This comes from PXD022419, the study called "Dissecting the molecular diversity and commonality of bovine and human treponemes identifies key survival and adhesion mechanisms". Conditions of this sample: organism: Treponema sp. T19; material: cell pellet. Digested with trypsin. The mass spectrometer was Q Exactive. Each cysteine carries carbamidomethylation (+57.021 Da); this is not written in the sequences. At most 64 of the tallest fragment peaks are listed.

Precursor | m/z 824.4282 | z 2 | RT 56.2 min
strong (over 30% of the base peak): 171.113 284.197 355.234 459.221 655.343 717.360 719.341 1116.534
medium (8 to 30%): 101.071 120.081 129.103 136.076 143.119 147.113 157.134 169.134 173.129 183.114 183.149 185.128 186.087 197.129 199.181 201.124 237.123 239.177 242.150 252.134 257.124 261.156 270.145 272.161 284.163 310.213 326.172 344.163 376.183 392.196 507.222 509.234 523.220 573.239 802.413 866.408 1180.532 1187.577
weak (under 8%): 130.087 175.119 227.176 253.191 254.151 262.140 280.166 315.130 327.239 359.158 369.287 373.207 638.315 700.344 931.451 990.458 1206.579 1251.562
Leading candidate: IGLLAGQEFPVM[+15.9949]NDK, very high
Modified residues: oxidation on M12
Elemental formula: C73H118N18O23S
Theoretical neutral mass: 1646.8338 Da
Mass error: +4.9 ppm
Backbone bonds with an ion: 10 of 14
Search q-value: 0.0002
Protein: ABC transporter substrate-binding protein PnrA-like domain-containing protein (HMPREF9195_01007, A0AA87NMG1)
Precursor neutral mass: 1646.842 Da
Fragment assignments:
mz,ion
101.071,imm(Q)
120.081,imm(F)
129.103,y1-H2O
130.087,y1-NH3
143.119,a2
147.113,y1
171.113,b2
242.150,internal LAG
257.124,internal AGQ
262.140,y2
284.197,b3
315.130,internal GQE
344.163,internal PVM[+15.9949]
355.234,internal GLLA
359.158,y3-NH3
376.183,y3
459.221,y4-CH4SO
523.220,y4
573.239,internal PVM[+15.9949]ND
655.343,y6-CH4SO
719.341,y6
802.413,y7-CH4SO
866.408,y7
931.451,y8-CH4SO
1116.534,y10-CH4SO
1180.532,y10
1187.577,y11-CH4SO
1251.562,y11
Probably mixed in: VTSIALADGTPLDMNK/2 at m/z 823.43, with b2 201.124, y2 261.156, y3 392.196, y4 507.222, y6 717.360, y9 990.458